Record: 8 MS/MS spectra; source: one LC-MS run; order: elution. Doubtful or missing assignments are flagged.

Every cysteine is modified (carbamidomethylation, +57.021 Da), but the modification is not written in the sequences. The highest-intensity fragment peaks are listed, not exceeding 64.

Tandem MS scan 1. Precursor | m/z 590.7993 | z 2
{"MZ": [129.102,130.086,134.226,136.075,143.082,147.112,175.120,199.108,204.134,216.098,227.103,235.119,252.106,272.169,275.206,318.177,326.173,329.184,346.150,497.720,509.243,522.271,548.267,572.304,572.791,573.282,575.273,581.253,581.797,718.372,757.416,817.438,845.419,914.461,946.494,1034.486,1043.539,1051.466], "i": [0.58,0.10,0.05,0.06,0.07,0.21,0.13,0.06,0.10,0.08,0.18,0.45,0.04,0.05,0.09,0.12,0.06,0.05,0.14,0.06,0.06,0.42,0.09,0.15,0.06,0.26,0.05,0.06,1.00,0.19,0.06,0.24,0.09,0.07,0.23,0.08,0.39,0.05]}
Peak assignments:
y1 +K: 147.112
y2 +G: 204.134
y3 +N: 318.177
y5 +TE: 548.267
y7 +GL: 718.372
y8 +V: 817.438
y9 +E: 946.494
y10 +P: 1043.539
y10^2: 522.271
b2 +HP: 235.119
b10: 1034.486
y1-H2O: 129.102
y1-NH3: 130.086
b3-H2O: 346.150
b8-H2O: 845.419
p-H2O^2: 581.797
PE-CO internal: 199.108
PE internal: 227.103
PEV internal: 326.173
Best candidate: HPEVGLTENGK 0.99
PTMs: none | Theoretical neutral mass: 1179.5884 Da | Error: -3.7 ppm | Matched intensity: 76%

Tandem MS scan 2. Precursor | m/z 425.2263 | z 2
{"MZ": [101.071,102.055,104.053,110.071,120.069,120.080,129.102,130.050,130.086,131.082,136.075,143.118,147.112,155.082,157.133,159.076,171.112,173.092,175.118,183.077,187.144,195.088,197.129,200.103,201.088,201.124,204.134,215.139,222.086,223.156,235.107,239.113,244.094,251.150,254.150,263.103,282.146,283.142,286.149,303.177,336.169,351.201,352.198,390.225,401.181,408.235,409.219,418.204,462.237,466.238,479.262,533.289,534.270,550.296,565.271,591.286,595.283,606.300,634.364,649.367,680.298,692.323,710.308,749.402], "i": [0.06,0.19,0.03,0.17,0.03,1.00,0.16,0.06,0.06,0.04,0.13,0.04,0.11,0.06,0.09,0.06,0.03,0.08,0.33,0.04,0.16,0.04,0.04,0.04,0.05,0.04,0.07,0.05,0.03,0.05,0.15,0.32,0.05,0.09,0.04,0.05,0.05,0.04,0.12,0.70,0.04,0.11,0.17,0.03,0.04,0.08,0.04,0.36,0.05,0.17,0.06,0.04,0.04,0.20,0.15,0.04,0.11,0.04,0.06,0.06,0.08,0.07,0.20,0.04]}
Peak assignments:
y1 +K: 147.112
y2 +G: 204.134
y3 +F: 351.201
y4 +Q: 479.262
y5 +A: 550.296
y6 +V: 649.367
b2 +EA: 201.088
y1-H2O: 129.102
y1-NH3: 130.086
y4-NH3: 462.237
b2-H2O: 183.077
b3-H2O: 282.146
a1: 102.055
a2: 173.092
immonium Q: 101.071
immonium F: 120.080
Best candidate: EAVAQFGK 0.95
PTMs: none | Theoretical neutral mass: 848.4392 Da | Error: -1.4 ppm | Matched intensity: 33%

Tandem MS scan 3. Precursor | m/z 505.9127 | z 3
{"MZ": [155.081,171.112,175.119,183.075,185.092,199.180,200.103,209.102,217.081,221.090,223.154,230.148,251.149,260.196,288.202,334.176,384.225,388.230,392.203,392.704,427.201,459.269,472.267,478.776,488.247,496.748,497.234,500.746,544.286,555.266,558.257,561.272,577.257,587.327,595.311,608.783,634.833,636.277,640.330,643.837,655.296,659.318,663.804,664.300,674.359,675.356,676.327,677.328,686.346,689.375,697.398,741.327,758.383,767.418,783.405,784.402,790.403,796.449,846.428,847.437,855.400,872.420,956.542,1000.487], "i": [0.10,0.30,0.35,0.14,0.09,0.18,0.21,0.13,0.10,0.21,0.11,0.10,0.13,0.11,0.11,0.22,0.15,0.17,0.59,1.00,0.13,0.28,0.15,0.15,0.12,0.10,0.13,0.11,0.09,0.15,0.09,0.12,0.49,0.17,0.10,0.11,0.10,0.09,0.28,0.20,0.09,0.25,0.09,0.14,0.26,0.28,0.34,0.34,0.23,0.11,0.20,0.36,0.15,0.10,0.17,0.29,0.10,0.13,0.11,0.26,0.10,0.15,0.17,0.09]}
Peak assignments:
y2 +LK: 260.196
y4 +M(+15.99)H: 544.286
y5 +D: 659.318
y6 +V: 758.383
y7 +N: 872.420
y9 +GA: 1000.487
y9^2: 500.746
y10^2 +D: 558.257
y11^2 +T: 608.783
b2 +VA: 171.112
y7-NH3: 855.400
y12-H2O^2: 663.804
y12-NH3^2: 664.300
b5-H2O: 497.234
Best candidate: VAQTDGANVDM(+15.99)HLK via the M+1 peak 0.95
PTMs: oxidation on M11 | Theoretical neutral mass: 1513.7195 Da | Matched intensity: 16%

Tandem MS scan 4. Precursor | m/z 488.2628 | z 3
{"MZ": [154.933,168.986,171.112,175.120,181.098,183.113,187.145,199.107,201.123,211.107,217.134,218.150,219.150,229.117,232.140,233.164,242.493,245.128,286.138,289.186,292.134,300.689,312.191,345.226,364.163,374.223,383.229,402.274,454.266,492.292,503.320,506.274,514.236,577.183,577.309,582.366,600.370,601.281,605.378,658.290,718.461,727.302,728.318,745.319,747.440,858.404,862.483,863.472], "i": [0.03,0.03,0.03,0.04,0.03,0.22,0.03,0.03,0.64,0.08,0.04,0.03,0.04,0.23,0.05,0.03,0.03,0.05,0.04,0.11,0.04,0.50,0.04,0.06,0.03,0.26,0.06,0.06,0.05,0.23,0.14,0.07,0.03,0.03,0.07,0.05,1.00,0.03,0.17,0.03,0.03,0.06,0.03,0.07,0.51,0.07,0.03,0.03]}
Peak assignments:
y1 +R: 175.120
y2 +G: 232.140
y3 +I: 345.226
y4 +F: 492.292
y5 +L: 605.378
y6 +L: 718.461
b4: 514.236
b6 +SG: 658.290
b7 +S: 745.319
b8 +L: 858.404
b5-H2O^2: 292.134
b7-H2O^2: 364.163
Best candidate: RDNQSGSLLFIGR 0.99
PTMs: none | Theoretical neutral mass: 1461.7688 Da | Error: -1.5 ppm | Matched intensity: 15%

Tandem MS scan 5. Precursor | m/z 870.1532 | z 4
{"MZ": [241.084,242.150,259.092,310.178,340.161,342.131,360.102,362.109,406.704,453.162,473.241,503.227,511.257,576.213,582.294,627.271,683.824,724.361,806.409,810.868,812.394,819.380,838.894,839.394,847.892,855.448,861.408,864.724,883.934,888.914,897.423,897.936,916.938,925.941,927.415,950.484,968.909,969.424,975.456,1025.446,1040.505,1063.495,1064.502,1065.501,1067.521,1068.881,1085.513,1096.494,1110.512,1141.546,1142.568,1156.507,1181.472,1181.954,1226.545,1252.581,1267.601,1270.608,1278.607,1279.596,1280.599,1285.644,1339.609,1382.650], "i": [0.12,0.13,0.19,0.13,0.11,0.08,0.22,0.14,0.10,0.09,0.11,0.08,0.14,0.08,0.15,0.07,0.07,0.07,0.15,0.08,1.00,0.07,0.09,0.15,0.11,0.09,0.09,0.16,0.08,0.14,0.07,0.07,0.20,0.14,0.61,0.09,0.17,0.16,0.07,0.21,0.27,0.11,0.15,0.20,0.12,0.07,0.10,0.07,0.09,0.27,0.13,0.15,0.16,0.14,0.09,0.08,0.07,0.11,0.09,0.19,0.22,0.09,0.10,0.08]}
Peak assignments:
y2 +YK: 310.178
y3 +Y: 473.241
y6 +PNQ: 812.394
y6^2: 406.704
y7 +D: 927.415
y8 +L: 1040.505
y9 +T: 1141.546
y10 +E: 1270.608
b2 +QL: 242.150
b17^2: 819.380
b18^2 +G: 847.892
b19^2 +V: 897.423
b20^2 +G: 925.941
b21^2 +V: 975.456
y10-H2O: 1252.581
y17-H2O^2: 969.424
b5-NH3: 511.257
b6-NH3: 582.294
b8-NH3: 724.361
b17-NH3^2: 810.868
b18-H2O^2: 838.894
b19-NH3^2: 888.914
b20-H2O^2: 916.938
b26-NH3^2: 1267.601
EE-H2O internal: 241.084
EE internal: 259.092
PNQ internal: 340.161
PNQY internal: 503.227
b18-H2O^2 iso1: 839.394
Best candidate: QLSQAAAAAATNHTADN(+0.98)GVGVEEETLDPNQYYK 0.50 / Q(+0.98)LSQAAAAAATNHTADNGVGVEEETLDPNQYYK 0.20 / QLSQAAAAAATN(+0.98)HTADNGVGVEEETLDPNQYYK 0.10
The doubt is over which residue is modified.

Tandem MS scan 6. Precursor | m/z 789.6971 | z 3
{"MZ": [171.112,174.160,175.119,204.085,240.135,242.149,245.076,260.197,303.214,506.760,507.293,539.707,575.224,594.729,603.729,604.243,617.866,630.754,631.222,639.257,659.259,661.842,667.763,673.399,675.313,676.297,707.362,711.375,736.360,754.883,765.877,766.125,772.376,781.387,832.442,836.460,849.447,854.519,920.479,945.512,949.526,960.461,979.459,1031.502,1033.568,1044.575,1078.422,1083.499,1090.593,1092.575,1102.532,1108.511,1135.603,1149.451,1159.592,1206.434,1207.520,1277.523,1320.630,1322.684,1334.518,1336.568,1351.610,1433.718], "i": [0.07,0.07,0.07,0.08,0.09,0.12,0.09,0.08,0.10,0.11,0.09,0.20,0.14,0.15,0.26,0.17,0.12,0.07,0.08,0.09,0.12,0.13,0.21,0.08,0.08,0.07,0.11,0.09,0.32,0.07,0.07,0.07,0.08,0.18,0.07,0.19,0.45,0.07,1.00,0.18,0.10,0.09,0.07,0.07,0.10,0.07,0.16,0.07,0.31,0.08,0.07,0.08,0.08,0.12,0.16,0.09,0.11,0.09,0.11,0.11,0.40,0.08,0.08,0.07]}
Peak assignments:
y4: 507.293
y6 +ND: 736.360
y7 +L: 849.447
y8 +A: 920.479
y9 +I: 1033.568
y10 +G: 1090.593
y21^2: 1083.499
b10: 1078.422
b10^2: 539.707
b11 +A: 1149.451
b11^2: 575.224
b12^2 +G: 603.729
b13 +A: 1277.523
b13^2: 639.257
b14 +G: 1334.518
b14^2: 667.763
b12-H2O^2: 594.729
b13-NH3^2: 630.754
b14-NH3^2: 659.259
GI internal: 171.112
AGI internal: 242.149
Best candidate: NSDSHSSTFDAGAGIALNDNFVK 0.90
PTMs: none | Theoretical neutral mass: 2366.0775 Da | Error: -3.4 ppm | Matched intensity: 52%

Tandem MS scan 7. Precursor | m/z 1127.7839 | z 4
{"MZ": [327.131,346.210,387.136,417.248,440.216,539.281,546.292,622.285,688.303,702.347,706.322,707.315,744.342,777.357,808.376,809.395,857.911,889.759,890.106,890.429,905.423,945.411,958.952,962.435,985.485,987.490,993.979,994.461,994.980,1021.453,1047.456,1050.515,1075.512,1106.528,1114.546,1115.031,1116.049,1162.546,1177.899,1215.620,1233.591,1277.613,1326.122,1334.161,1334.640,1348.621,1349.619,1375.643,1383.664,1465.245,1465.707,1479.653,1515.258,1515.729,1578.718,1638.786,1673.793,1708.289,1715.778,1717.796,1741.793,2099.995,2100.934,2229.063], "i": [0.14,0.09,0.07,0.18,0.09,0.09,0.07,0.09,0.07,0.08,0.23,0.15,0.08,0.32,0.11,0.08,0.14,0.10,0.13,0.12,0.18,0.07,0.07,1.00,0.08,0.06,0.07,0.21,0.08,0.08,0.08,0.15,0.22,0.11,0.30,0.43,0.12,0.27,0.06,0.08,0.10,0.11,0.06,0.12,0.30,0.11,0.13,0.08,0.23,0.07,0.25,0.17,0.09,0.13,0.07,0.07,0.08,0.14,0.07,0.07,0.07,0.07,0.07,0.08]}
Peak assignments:
y3 +QAK: 346.210
y4 +A: 417.248
y5 +E: 546.292
y6 +C: 706.322
y7 +A: 777.357
y8 +Q: 905.423
y9 +G: 962.435
y10 +I: 1075.512
y11 +S: 1162.546
y12 +A: 1233.591
y13 +D: 1348.621
y14 +M: 1479.653
y15 +V: 1578.718
y16 +Y: 1741.793
b8: 985.485
b10^2 +EE: 622.285
b12^2 +ML: 744.342
b13^2 +Q: 808.376
b14^2 +V: 857.911
b16^2 +SN(+0.98): 958.952
b17^2 +A: 994.461
b19 +IQ: 2229.063
b19^2: 1115.031
b23^2: 1334.640
b23^3: 890.106
b25^2 +VY: 1465.707
b26^2 +V: 1515.258
b29^2 +MDA: 1673.793
y6-H2O: 688.303
y9-NH3: 945.411
b6-H2O: 707.315
b19-NH3^2: 1106.528
b23-NH3^2: 1326.122
b24-NH3^2: 1375.643
b30-H2O^2: 1708.289
PDN internal: 327.131
PDNI internal: 440.216
PDNIV internal: 539.281
PDNIVY internal: 702.347
y13 iso1: 1349.619
Best candidate: HKQEDSLFEEMLQVSN(+0.98)AIQPDNIVYVMDASIGQACEAQAK 0.45 / HKQEDSLFEEMLQVSNAIQ(+0.98)PDNIVYVMDASIGQACEAQAK 0.35 / HKQEDSLFEEMLQVSNAIQPDNIVYVMDASIGQACEAQAK via the M+1 peak 0.10 / HKQEDSLFEEMLQVSNAIQPDN(+0.98)IVYVMDASIGQACEAQAK 0.05

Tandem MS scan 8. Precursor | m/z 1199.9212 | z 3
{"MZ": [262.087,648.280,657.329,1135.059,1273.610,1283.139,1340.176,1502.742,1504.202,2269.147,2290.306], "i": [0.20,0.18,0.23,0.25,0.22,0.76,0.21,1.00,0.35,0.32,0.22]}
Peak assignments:
y10: 1273.610
y19: 2269.147
y19^2: 1135.059
y22^2 +PQA: 1283.139
y23^2 +N: 1340.176
y26^2 +PVE: 1502.742
TC internal: 262.087
Best candidate: AFTCLPVENPQAPVEALVCNLDCLLDIMTHR via the M+1 peak 0.60

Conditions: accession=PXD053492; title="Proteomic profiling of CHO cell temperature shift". Species sampled: Cricetulus griseus. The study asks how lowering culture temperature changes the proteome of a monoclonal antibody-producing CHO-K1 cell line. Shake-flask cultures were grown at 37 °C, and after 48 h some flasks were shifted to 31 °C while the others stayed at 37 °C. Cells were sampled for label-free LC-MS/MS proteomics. The sample: strain: CHO-K1 (monoclonal antibody producing); material: cells; medium: SFM-II; treatment: 37 °C (no shift). The proteins were cleaved with trypsin. Acquisition: HCD on Orbitrap Eclipse.